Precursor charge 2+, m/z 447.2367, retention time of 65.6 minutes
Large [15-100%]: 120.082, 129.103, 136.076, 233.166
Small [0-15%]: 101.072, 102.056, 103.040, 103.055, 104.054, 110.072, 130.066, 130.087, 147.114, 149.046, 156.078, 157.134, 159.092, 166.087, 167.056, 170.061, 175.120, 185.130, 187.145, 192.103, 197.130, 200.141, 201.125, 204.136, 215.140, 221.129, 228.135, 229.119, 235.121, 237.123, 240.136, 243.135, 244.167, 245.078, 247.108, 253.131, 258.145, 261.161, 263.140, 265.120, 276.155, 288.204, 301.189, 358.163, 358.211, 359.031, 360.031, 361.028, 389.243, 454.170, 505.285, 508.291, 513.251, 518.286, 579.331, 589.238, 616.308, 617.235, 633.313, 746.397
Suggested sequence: FLDELEK 99%
PTMs: none | Molecular formula: C41H64N8O14 | Matched intensity: 46% | Bond coverage: 6 of 6 | Observed mass: 892.459 Da | Order not fixed by the main ion series: none
Annotated peaks: imm. E at 102.056, imm. F at 120.082, y1-H2O at 129.103, y1-NH3 at 130.087, y1 at 147.114, a2 at 233.166, y2-H2O at 258.145, b2 at 261.161, y2 at 276.155, internal LDE at 358.163, y3 at 389.243, y4 at 518.286, y5 at 633.313, y6 at 746.397

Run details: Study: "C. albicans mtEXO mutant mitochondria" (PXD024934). The sample was taken from Candida albicans. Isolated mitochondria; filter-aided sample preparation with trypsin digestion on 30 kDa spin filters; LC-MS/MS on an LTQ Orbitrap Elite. Sample details: material: isolated mitochondria; extract: FASP trypsin digest. Protein digestion was performed with trypsin. Fragmentation: HCD; instrument: LTQ Orbitrap Elite.